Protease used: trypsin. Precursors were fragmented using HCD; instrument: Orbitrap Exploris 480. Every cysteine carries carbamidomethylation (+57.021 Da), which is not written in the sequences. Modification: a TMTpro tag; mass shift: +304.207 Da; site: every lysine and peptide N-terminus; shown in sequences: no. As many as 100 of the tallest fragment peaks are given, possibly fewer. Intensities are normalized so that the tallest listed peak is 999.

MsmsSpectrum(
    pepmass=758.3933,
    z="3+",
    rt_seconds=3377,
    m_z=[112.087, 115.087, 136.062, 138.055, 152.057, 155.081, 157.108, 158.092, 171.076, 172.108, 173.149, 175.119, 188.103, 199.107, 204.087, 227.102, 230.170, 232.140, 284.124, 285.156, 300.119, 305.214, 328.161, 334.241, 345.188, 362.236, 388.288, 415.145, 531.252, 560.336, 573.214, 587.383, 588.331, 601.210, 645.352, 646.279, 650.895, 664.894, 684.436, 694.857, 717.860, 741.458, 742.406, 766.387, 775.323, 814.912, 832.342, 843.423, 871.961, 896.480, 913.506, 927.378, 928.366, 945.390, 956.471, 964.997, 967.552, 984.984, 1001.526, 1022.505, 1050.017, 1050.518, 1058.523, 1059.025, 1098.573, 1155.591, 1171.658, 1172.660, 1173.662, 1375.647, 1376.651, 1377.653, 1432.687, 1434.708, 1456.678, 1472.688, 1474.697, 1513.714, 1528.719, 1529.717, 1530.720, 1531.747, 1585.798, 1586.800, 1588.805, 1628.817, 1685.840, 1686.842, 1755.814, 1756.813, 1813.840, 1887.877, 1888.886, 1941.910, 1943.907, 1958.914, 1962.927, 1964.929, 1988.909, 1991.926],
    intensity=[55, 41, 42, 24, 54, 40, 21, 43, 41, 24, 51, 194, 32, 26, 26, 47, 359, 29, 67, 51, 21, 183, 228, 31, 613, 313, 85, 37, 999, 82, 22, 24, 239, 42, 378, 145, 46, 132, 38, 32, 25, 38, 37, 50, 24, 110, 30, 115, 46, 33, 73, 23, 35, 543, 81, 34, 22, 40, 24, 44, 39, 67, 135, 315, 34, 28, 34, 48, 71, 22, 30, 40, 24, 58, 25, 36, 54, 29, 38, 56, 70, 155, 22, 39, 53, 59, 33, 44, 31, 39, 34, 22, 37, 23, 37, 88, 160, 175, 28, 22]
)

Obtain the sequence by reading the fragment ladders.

Precursor m/z 758.3933, charge 3+, neutral mass 2272.158 Da.

y-ion series, C-terminus onward, starting at 19.018 (water plus a proton):
y1 175.119: +156.101 = R
y2 232.140: +57.021 = G
y3 345.188: +113.048 = P(+15.99)
y(n) 531.252: +186.064 = a gap that may be W, or A + D, or E + G (this step gives no order)
y(n) 646.279: +115.027 = D
y(n) 775.323: +129.044 = E
y(n) 832.342: +57.019 = G
y(n) 945.390: +113.048 = P(+15.99)
y(n) 1434.708: +489.318 = a gap that may be G + K(+304.21) (this step gives no order)
y(n) 1628.817: +194.109 = a gap consistent with P + P
y(n) 1685.840: +57.023 = G
Intact peptide (MH+) less the final y ion: 587.33 = a gap that may be P + W, after taking off the terminal +304.21 (this step gives no order)

For the b series, read from the N-terminus and start from a proton (1.007):
b1 362.236: +361.229 = G with the terminal +304.21
b3 588.331: +226.095 = a gap that may be E + P (this step gives no order)
b4 645.352: +57.021 = G
b5 742.406: +97.054 = P
b7 896.480: +154.074 = a gap that may be G + P (this step gives no order)

b 742.406 plus y 1434.708 differs from the neutral mass plus two protons by 97.06 = P
b 896.480 plus y 1434.708 differs from the neutral mass plus two protons by 57.02 = G
b 896.480 plus y 945.390 differs from the neutral mass plus two protons by 432.30 = K(+304.21)

These steps get as far as G{226.095}GPPGKP[+15.9949]GED{186.064}P[+15.9949]GR, leaving the gaps open.

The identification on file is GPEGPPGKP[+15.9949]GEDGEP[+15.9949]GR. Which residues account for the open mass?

PE weighs 226.095, for the gap of 226.095.
GE weighs 186.064, for the gap of 186.064.
Whole peptide: calculated 2272.158 Da, measured 2272.158.

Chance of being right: 90%
Assigned peaks: 112.087 (R-NH3 immonium) | 155.081 (GP internal) | 157.108 (y1-H2O) | 158.092 (y1-NH3) | 171.076 (P[+15.9949]G internal) | 175.119 (y1) | 199.107 (PE-CO internal) | 227.102 (PE internal) | 232.140 (y2) | 284.124 (PEG internal) | 300.119 (P[+15.9949]GE internal) | 305.214 (intact tag) | 328.161 (y3-NH3) | 334.241 (a1) | 345.188 (y3) | 362.236 (b1) | 415.145 (P[+15.9949]GED internal) | 531.252 (y5) | 560.336 (a3) | 587.383 (PGK internal) | 588.331 (b3) | 601.210 (P[+15.9949]GEDGE internal) | 645.352 (b4) | 646.279 (y6) | 664.894 (b8^2) | 684.436 (PPGK internal) | 717.860 (y11^2) | 742.406 (b5) | 766.387 (y12^2) | 775.323 (y7) | 814.912 (y13^2) | 832.342 (y8) | 843.423 (y14^2) | 871.961 (b12^2) | 896.480 (b7) | 927.378 (y9-H2O) | 928.366 (y9-NH3) | 945.390 (y9) | 956.471 (y16^2) | 964.997 (b14^2) | 1434.708 (y11) | 1628.817 (y13) | 1685.840 (y14) | 1686.842 (y14 iso1)